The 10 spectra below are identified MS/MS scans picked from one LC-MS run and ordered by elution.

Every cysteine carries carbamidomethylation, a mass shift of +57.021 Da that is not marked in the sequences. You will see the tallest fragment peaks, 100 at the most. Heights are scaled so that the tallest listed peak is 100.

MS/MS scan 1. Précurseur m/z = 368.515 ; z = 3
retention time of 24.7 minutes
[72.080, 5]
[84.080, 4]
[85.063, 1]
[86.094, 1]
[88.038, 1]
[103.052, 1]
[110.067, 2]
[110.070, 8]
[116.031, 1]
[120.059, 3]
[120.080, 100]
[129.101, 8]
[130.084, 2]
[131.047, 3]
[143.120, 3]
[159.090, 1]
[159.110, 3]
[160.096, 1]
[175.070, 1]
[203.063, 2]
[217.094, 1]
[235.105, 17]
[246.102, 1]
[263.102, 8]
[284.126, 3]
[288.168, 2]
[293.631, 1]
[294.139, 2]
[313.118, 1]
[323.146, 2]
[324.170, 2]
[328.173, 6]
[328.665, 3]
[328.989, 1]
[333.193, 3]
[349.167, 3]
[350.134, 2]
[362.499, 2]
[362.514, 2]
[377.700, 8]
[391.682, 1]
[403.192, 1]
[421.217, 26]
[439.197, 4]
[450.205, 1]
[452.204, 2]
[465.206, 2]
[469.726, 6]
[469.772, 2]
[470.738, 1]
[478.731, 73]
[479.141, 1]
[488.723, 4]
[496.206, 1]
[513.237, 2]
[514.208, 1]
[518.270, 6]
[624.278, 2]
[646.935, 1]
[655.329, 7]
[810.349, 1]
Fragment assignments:
| m/z | ion |
|---|---|
| 333.193 | y_2 |
| 518.270 | y_4 |
| 655.329 | y_5 |
| 377.700 | y_6²⁺ |
| 421.217 | y_7²⁺ |
| 478.731 | y_8²⁺ |
| 263.102 | b_2 |
| 350.134 | b_3 |
| 293.631 | b_5²⁺ |
| 129.101 | y_1-H2O |
| 130.084 | y_1-NH3 |
| 469.726 | y_8-H2O²⁺ |
| 235.105 | a_2 |
| 362.514 | precursor-H2O³⁺ |
| 323.146 | HGQ internal |
| 72.080 | imm(V) |
| 84.080 | imm(K-NH3) |
| 88.038 | imm(D) |
| 110.070 | imm(H) |
| 120.080 | imm(F) |
| 159.090 | imm(W) |
Top hit: FDSVHGQWK
ID confidence: 99%
Modifications: none; Formula: C51H70N14O14; Bond coverage: 6 of 8; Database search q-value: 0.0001; From protein: Glyceraldehyde-3-phosphate dehydrogenase (L484_006727, W9RTC6); Precursor neutral mass: 1102.523 Da

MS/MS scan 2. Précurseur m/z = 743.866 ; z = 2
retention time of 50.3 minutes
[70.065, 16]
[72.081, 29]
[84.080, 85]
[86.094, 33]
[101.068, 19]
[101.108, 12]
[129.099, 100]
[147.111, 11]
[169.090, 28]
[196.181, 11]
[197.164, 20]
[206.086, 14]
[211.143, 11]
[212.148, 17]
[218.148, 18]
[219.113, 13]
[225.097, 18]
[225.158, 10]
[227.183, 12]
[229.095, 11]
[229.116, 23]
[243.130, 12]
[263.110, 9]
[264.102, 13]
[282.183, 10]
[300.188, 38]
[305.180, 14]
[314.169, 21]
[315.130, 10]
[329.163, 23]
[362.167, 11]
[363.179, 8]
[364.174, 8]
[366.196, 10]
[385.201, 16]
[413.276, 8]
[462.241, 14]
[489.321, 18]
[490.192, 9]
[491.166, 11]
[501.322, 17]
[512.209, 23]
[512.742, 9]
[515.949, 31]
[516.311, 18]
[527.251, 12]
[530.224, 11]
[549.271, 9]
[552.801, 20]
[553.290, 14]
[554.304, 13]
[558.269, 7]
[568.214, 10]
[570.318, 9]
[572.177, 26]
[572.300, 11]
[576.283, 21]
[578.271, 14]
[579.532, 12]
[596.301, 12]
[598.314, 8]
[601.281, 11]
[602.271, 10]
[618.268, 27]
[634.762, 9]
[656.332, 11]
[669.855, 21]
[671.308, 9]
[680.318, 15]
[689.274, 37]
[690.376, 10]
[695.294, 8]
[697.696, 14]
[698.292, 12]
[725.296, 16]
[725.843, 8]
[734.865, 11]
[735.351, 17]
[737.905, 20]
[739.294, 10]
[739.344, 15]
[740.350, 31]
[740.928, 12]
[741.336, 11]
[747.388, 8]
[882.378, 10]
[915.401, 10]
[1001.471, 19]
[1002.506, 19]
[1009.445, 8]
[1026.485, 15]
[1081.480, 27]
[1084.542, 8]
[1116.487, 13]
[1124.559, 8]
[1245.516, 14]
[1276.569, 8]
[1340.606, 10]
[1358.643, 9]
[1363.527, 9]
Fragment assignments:
| m/z | ion |
|---|---|
| 147.111 | y_1 |
| 305.180 | y_3 |
| 553.290 | y_5 |
| 1001.471 | y_9 |
| 1116.487 | y_10 |
| 1245.516 | y_11 |
| 601.281 | b_5 |
| 1081.480 | b_9 |
| 1340.606 | b_12 |
| 671.308 | y_12-NH3²⁺ |
| 225.158 | b_2-NH3 |
| 101.108 | a_1 |
| 734.865 | precursor-H2O²⁺ |
| 735.351 | precursor-NH3²⁺ |
| 84.080 | imm(K-NH3) |
| 86.094 | imm(L/I) |
Top hit: KLEDDFDAFTASK
ID confidence: 90%
Modifications: none; Formula: C66H99N15O24; Bond coverage: 8 of 12; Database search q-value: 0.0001; From protein: UspA domain-containing protein (L484_000044, W9SF43); Precursor neutral mass: 1485.717 Da

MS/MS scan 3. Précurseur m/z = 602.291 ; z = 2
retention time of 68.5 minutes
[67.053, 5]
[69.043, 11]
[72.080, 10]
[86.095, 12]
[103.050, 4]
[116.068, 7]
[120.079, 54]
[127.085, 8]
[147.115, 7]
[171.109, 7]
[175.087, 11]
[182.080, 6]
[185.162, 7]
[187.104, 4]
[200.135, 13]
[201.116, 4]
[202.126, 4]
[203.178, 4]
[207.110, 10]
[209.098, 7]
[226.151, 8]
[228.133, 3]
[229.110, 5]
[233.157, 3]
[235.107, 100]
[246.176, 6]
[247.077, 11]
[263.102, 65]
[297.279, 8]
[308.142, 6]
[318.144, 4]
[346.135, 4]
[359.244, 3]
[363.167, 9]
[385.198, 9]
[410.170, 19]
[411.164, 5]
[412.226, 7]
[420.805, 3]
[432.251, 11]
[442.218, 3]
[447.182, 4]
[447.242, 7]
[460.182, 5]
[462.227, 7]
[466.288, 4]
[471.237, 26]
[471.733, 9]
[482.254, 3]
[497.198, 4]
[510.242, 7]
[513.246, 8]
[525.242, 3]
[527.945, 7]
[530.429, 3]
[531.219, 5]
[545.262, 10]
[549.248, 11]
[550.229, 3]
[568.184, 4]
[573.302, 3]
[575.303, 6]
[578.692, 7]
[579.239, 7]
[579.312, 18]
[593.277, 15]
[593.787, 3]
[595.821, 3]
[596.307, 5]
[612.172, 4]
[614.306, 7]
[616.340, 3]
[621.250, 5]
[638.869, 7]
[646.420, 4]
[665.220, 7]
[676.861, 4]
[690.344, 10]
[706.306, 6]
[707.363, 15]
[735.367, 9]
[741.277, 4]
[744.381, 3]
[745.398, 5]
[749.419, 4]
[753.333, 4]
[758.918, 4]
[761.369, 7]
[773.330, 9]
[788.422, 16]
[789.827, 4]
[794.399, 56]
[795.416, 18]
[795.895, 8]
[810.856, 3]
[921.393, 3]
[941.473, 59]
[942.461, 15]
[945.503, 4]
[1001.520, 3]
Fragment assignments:
| m/z | ion |
|---|---|
| 147.115 | y_1 |
| 432.251 | y_4 |
| 579.312 | y_5 |
| 707.363 | y_6 |
| 794.399 | y_7 |
| 941.473 | y_8 |
| 471.237 | y_8²⁺ |
| 263.102 | b_2 |
| 410.170 | b_3 |
| 497.198 | b_4 |
| 690.344 | y_6-NH3 |
| 462.227 | y_8-H2O²⁺ |
| 235.107 | a_2 |
| 593.277 | precursor-H2O²⁺ |
| 363.167 | FSQ internal |
| 72.080 | imm(V) |
| 120.079 | imm(F) |
Top hit: DFFSQFGEVK
ID confidence: 99%
Modifications: none; Formula: C57H78N12O17; Bond coverage: 6 of 9; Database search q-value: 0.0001; From protein: Nuclear polyadenylated RNA-binding protein 4 (L484_020568, W9SBD2); Precursor neutral mass: 1202.567 Da

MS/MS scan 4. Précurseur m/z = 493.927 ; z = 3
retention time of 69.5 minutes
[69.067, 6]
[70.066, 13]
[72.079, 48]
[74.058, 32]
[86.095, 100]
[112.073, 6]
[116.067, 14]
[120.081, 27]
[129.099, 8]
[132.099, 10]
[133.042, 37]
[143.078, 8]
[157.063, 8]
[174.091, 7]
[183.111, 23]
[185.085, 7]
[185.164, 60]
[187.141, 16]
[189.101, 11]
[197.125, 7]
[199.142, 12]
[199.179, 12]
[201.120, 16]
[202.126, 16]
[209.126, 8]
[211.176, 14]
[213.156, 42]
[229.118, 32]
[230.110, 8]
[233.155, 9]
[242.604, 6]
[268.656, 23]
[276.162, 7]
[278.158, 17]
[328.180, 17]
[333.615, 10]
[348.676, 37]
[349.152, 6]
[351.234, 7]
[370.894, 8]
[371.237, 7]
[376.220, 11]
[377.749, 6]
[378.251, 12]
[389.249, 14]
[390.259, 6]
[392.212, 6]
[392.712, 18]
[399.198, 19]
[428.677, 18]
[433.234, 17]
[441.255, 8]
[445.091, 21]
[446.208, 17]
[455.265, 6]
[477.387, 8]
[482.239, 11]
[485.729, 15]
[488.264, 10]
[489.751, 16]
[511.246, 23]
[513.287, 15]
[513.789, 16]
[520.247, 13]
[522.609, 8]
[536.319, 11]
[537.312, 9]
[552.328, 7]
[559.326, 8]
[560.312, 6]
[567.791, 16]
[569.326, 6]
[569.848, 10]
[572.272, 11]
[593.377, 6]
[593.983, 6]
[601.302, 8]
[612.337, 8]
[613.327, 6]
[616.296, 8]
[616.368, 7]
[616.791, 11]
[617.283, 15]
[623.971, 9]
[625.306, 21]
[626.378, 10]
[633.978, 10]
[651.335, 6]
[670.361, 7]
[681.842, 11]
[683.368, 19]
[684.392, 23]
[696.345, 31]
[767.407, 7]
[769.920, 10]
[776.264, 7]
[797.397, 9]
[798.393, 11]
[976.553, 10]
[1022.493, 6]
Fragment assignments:
| m/z | ion |
|---|---|
| 276.162 | y_2 |
| 389.249 | y_3 |
| 536.319 | y_4 |
| 268.656 | y_4²⁺ |
| 696.345 | y_5 |
| 348.676 | y_5²⁺ |
| 797.397 | y_6 |
| 399.198 | y_6²⁺ |
| 520.247 | y_9²⁺ |
| 213.156 | b_2 |
| 328.180 | b_3 |
| 612.337 | b_6 |
| 683.368 | b_7 |
| 371.237 | y_3-H2O |
| 511.246 | y_9-H2O²⁺ |
| 567.791 | y_10-H2O²⁺ |
| 625.306 | y_11-H2O²⁺ |
| 681.842 | y_12-H2O²⁺ |
| 537.312 | b_5-H2O |
| 767.407 | b_8-NH3 |
| 185.164 | a_2 |
| 72.079 | imm(V) |
| 86.095 | imm(L/I) |
| 120.081 | imm(F) |
| 133.042 | imm(C(cam)) |
Top hit: VLDINGATCFLTR
ID confidence: 99%
Modifications: only the fixed ones; Formula: C64H106N18O20S; Bond coverage: 9 of 12; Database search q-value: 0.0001; From protein: Aminomethyltransferase (L484_014190, W9RJW9); Precursor neutral mass: 1478.759 Da

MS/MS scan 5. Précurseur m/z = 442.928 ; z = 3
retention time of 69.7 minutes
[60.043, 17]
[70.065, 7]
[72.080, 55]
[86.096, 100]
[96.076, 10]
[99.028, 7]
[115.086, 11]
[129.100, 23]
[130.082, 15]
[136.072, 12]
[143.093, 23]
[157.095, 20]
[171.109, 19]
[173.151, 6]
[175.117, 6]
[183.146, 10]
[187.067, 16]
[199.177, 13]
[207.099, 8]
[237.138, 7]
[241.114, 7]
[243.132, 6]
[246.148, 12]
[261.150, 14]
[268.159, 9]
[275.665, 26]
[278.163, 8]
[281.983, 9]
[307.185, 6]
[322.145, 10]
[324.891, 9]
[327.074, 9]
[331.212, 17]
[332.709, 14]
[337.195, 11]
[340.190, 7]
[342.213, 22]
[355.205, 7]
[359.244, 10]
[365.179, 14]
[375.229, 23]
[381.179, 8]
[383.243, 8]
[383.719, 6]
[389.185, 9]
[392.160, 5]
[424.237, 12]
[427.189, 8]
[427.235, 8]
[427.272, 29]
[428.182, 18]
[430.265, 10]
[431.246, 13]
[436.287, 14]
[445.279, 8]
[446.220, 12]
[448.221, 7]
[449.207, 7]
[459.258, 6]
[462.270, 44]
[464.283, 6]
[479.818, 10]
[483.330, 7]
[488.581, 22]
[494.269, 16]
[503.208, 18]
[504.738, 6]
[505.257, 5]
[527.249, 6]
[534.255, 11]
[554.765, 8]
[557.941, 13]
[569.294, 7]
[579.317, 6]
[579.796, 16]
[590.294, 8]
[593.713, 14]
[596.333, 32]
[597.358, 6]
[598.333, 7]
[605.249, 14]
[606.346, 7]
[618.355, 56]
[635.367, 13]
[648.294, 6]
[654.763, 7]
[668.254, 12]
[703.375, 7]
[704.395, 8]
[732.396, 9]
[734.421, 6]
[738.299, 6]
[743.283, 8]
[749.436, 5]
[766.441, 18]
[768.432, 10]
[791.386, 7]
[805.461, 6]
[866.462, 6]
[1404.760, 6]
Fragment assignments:
| m/z | ion |
|---|---|
| 175.117 | y_1 |
| 375.229 | y_3 |
| 462.270 | y_4 |
| 618.355 | y_6 |
| 268.159 | b_3 |
| 596.333 | b_6 |
| 766.441 | b_8 |
| 598.333 | y_12-H2O²⁺ |
| 579.317 | b_6-NH3 |
| 183.146 | a_2 |
| 60.043 | imm(S) |
| 70.065 | imm(P) |
| 72.080 | imm(V) |
| 86.096 | imm(L/I) |
Top hit: IPGLNTLGVSLSR
ID confidence: 95%
Modifications: none; Formula: C58H103N17O18; Bond coverage: 7 of 12; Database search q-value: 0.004; Precursor neutral mass: 1325.762 Da

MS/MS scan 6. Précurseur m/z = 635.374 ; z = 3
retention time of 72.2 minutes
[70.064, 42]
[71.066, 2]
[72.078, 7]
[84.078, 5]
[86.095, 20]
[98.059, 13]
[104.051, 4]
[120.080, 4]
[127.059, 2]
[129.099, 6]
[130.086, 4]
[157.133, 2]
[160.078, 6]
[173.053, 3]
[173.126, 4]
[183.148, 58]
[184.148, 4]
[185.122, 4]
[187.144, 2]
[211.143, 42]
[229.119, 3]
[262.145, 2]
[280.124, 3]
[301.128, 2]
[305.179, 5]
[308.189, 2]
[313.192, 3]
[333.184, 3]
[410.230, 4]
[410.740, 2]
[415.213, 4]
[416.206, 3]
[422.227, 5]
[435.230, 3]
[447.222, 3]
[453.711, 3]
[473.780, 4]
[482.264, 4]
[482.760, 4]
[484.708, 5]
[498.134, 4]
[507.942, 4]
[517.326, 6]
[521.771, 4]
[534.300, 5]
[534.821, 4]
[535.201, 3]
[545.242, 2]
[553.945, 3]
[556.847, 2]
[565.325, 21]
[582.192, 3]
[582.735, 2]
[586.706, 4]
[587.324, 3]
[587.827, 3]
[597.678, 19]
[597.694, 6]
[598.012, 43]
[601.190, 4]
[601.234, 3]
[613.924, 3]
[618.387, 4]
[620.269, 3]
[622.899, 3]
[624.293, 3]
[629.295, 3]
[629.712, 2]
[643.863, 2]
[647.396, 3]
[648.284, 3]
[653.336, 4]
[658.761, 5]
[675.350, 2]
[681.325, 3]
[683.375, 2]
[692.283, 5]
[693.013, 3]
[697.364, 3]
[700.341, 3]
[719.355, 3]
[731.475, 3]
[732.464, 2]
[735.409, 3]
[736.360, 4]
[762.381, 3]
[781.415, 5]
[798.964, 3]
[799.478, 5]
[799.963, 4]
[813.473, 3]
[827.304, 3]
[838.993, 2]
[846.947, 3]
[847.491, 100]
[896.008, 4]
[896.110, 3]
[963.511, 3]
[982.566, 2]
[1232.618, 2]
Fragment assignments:
| m/z | ion |
|---|---|
| 305.179 | y_3 |
| 517.326 | y_5 |
| 618.387 | y_6 |
| 731.475 | y_7 |
| 798.964 | y_15²⁺ |
| 847.491 | y_16²⁺ |
| 565.325 | y_16³⁺ |
| 896.008 | y_17²⁺ |
| 597.678 | y_17³⁺ |
| 211.143 | b_2 |
| 308.189 | b_3 |
| 587.324 | b_11²⁺ |
| 643.863 | b_12²⁺ |
| 130.086 | y_1-NH3 |
| 838.993 | y_16-NH3²⁺ |
| 813.473 | b_8-NH3 |
| 183.148 | a_2 |
| 629.712 | precursor-NH3³⁺ |
| 229.119 | LD internal |
| 70.064 | imm(P) |
| 72.078 | imm(V) |
| 86.095 | imm(L/I) |
| 71.066 | imm(P) M+1 |
| 587.827 | b_11²⁺ M+1 |
Top hit: LPPPSKPLDLDLTIVSAK
ID confidence: 90%
Modifications: none; Formula: C88H150N20O26; Bond coverage: 7 of 17; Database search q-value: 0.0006; From protein: C2 domain-containing protein (L484_026371, W9QXX3); Precursor neutral mass: 1903.100 Da

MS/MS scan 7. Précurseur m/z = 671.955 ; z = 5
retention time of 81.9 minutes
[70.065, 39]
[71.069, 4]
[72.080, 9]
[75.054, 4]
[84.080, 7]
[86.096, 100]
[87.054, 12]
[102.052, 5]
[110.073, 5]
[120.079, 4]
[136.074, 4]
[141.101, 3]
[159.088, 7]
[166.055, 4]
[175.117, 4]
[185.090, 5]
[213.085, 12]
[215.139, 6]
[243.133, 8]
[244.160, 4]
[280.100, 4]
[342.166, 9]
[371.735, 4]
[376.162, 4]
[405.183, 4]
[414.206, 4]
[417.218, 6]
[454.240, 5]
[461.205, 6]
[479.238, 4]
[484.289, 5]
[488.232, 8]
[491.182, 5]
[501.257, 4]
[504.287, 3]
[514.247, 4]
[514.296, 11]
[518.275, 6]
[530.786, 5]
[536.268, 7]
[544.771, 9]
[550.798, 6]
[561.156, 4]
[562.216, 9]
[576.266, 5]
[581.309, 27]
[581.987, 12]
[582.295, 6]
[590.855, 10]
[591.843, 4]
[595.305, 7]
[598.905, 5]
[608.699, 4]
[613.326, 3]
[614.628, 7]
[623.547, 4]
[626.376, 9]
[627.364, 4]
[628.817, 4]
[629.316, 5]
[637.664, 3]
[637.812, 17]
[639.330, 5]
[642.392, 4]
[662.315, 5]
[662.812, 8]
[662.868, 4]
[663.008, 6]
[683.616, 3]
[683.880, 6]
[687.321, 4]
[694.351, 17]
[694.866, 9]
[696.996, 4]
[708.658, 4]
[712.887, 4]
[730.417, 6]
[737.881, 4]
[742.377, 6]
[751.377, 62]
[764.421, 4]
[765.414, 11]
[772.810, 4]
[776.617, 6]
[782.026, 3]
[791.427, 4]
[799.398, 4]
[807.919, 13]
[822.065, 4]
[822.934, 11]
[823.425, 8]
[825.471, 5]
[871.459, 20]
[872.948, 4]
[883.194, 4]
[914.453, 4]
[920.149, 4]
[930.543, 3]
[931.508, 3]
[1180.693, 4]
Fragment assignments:
| m/z | ion |
|---|---|
| 175.117 | y_1 |
| 514.296 | y_4 |
| 642.392 | y_5 |
| 1180.693 | y_10 |
| 590.855 | y_10²⁺ |
| 626.376 | y_11²⁺ |
| 683.880 | y_12²⁺ |
| 765.414 | y_13²⁺ |
| 822.934 | y_14²⁺ |
| 871.459 | y_15²⁺ |
| 581.309 | y_15³⁺ |
| 694.351 | b_7 |
| 488.232 | b_10²⁺ |
| 544.771 | b_11²⁺ |
| 637.812 | b_12²⁺ |
| 751.377 | b_14²⁺ |
| 501.257 | b_14³⁺ |
| 807.919 | b_15²⁺ |
| 405.183 | b_4-H2O |
| 479.238 | b_10-H2O²⁺ |
| 628.817 | b_12-H2O²⁺ |
| 742.377 | b_14-H2O²⁺ |
| 799.398 | b_15-NH3²⁺ |
| 185.090 | PD-CO internal |
| 213.085 | PD internal |
| 215.139 | LE-CO internal |
| 243.133 | LE internal |
| 562.216 | PDYDA internal |
| 70.065 | imm(P) |
| 72.080 | imm(V) |
| 84.080 | imm(K-NH3) |
| 86.096 | imm(L/I) |
| 87.054 | imm(N) |
| 110.073 | imm(H) |
| 136.074 | imm(Y) |
| 71.069 | imm(P) M+1 |
| 629.316 | b_12-H2O²⁺ M+1 |
Top hit: EGVHTAVSHGLWLNIPDYDAPTQLVKPLER
ID confidence: 90%
Modifications: none; Formula: C152H235N41O45; Bond coverage: 14 of 29; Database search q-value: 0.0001; From protein: UDP-arabinopyranose mutase (L484_026453, W9QNZ0); Precursor neutral mass: 3354.739 Da

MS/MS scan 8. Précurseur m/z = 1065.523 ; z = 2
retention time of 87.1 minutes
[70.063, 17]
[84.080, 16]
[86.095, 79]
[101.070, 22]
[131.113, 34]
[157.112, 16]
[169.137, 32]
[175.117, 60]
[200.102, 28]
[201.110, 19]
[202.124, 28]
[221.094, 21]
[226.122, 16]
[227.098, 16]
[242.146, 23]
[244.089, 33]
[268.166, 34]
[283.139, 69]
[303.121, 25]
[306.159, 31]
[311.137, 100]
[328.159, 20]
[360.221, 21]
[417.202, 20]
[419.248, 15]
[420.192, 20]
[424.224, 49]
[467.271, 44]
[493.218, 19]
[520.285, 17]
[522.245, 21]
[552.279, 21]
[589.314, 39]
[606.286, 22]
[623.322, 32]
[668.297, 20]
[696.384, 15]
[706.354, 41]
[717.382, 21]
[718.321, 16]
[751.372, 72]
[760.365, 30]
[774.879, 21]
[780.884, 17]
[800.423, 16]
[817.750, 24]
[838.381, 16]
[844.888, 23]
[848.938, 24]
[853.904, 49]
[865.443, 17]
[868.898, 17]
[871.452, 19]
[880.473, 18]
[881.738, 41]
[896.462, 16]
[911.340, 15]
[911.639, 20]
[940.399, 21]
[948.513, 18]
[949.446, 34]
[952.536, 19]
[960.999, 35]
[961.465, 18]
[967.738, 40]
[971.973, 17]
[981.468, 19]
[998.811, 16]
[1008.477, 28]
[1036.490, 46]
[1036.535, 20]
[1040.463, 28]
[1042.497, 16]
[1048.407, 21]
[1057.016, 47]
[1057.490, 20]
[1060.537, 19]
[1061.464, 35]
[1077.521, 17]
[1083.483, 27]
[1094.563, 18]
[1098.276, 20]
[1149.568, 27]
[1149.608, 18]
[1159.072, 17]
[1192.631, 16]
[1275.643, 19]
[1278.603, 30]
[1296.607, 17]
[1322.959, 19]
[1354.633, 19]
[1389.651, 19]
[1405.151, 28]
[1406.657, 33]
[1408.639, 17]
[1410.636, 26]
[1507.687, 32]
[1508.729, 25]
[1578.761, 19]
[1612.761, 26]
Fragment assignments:
| m/z | ion |
|---|---|
| 175.117 | y_1 |
| 306.159 | y_2 |
| 419.248 | y_3 |
| 520.285 | y_4 |
| 949.446 | y_7 |
| 1036.490 | y_8 |
| 1149.568 | y_9 |
| 1278.603 | y_10 |
| 1406.657 | y_11 |
| 1578.761 | y_13 |
| 853.904 | y_14²⁺ |
| 311.137 | b_2 |
| 424.224 | b_3 |
| 552.279 | b_4 |
| 623.322 | b_5 |
| 981.468 | b_8 |
| 1094.563 | b_9 |
| 1296.607 | b_11 |
| 1389.651 | y_11-NH3 |
| 780.884 | y_13-H2O²⁺ |
| 606.286 | b_5-NH3 |
| 706.354 | b_6-H2O |
| 1077.521 | b_9-NH3 |
| 283.139 | a_2 |
| 1057.016 | precursor-NH3²⁺ |
| 86.095 | imm(L/I) |
| 101.070 | imm(Q) |
Top hit: YFLQATQELSDQWTLMR
ID confidence: 99%
Modifications: none; Formula: C96H144N24O29S; Bond coverage: 14 of 16; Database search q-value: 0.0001; From protein: Putative Xaa-Pro aminopeptidase P (L484_009039, W9RAY7); Precursor neutral mass: 2129.031 Da

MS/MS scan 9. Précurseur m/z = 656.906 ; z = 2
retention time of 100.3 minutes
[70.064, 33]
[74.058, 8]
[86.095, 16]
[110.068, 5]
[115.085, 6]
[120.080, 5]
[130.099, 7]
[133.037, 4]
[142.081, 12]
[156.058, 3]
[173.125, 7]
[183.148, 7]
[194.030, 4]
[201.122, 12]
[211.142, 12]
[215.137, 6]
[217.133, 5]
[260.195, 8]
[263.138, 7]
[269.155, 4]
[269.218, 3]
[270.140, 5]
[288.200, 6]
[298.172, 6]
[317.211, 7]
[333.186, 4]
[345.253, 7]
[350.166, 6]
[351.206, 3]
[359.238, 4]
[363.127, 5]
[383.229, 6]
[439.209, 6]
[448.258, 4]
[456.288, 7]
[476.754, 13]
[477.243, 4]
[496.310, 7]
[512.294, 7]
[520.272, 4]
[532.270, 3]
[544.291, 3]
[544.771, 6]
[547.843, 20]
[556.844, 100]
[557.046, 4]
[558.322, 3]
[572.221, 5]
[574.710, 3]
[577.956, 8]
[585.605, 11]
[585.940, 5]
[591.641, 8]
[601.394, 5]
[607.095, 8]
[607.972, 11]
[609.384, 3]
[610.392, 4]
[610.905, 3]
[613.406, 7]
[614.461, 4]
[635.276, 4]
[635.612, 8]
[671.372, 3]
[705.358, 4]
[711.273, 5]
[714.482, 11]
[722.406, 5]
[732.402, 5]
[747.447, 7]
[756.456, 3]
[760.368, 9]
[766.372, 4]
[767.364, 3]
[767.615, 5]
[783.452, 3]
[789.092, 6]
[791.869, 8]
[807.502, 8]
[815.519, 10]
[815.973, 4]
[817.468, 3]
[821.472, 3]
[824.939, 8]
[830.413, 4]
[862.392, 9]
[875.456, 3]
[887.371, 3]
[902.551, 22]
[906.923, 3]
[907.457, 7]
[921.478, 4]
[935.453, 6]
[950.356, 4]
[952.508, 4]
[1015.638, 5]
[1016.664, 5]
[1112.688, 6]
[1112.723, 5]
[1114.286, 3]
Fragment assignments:
| m/z | ion |
|---|---|
| 260.195 | y_2 |
| 601.394 | y_5 |
| 714.482 | y_6 |
| 815.519 | y_7 |
| 902.551 | y_8 |
| 1015.638 | y_9 |
| 1112.688 | y_10 |
| 556.844 | y_10²⁺ |
| 201.122 | b_2 |
| 298.172 | b_3 |
| 547.843 | y_10-H2O²⁺ |
| 807.502 | b_8-H2O |
| 173.125 | a_2 |
| 70.064 | imm(P) |
| 74.058 | imm(T) |
| 86.095 | imm(L/I) |
Top hit: SLPLSTLIEVLK
ID confidence: 99%
Modifications: none; Formula: C61H109N13O18; Bond coverage: 7 of 11; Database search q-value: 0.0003; From protein: Peptidase C14 caspase domain-containing protein (L484_019225, W9QR00); Precursor neutral mass: 1311.797 Da

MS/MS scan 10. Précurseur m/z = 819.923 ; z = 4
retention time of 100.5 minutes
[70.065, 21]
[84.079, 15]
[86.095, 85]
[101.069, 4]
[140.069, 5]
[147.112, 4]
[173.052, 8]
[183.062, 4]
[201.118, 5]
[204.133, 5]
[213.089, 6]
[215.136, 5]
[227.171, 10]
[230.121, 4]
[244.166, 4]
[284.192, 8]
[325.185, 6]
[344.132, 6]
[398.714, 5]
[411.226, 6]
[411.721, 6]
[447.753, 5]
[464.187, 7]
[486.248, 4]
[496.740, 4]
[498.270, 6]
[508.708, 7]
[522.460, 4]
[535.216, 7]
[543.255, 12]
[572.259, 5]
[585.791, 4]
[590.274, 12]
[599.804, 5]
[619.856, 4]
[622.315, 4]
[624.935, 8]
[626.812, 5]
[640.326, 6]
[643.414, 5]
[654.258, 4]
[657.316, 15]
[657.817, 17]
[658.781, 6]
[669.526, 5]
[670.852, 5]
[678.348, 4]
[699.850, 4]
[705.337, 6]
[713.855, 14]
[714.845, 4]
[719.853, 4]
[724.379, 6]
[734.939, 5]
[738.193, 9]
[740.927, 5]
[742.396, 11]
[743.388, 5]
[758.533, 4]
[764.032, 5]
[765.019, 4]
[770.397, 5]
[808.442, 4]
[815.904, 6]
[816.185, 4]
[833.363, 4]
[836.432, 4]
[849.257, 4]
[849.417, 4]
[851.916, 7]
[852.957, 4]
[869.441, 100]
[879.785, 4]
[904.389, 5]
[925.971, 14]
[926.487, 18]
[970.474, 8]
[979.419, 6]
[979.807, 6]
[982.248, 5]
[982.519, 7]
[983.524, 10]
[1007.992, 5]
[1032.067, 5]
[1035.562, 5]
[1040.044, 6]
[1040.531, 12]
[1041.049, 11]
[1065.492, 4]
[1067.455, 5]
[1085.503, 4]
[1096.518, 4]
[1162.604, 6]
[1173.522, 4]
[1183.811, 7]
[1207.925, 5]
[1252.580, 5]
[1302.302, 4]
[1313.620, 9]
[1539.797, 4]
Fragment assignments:
| m/z | ion |
|---|---|
| 147.112 | y_1 |
| 204.133 | y_2 |
| 590.274 | y_6 |
| 833.363 | y_8 |
| 904.389 | y_9 |
| 1067.455 | y_10 |
| 869.441 | y_16²⁺ |
| 925.971 | y_17²⁺ |
| 982.519 | y_18²⁺ |
| 1040.044 | y_19²⁺ |
| 742.396 | b_7 |
| 970.474 | b_9 |
| 1085.503 | b_10 |
| 543.255 | b_10²⁺ |
| 599.804 | b_11²⁺ |
| 1313.620 | b_12 |
| 657.316 | b_12²⁺ |
| 713.855 | b_13²⁺ |
| 1539.797 | b_14 |
| 770.397 | b_14²⁺ |
| 572.259 | y_6-H2O |
| 724.379 | b_7-H2O |
| 411.226 | b_8-H2O²⁺ |
| 983.524 | b_18-H2O²⁺ |
| 70.065 | imm(P) |
| 86.095 | imm(L/I) |
| 657.817 | b_12²⁺ M+1 |
Top hit: LGHGIYTPMDIDLLPPLHLIYAENPSDSGK
ID confidence: 90%
Modifications: none; Formula: C149H230N36O45S; Bond coverage: 13 of 29; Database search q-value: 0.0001; From protein: glucuronokinase (L484_020582, W9S8V0); Precursor neutral mass: 3275.663 Da

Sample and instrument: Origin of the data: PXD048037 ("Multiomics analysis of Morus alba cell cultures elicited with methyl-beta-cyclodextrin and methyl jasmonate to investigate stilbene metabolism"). In terms of species, the sample is from Morus alba. Morus alba cell suspension cultures were elicited with methyl-beta-cyclodextrin plus methyl jasmonate to study stilbene biosynthesis. Elicited and control cultures were sampled over a time course, and label-free proteomics was run at 24, 48 and 72 hours alongside RNA-seq used to reannotate the genome. Conditions of this sample: material: suspension culture cells; extract: total protein, phenol extraction, tryptic digest. Digested with trypsin. For these measurements the instrument was 6550 iFunnel Q-TOF LC/MS and fragmentation was done by CID.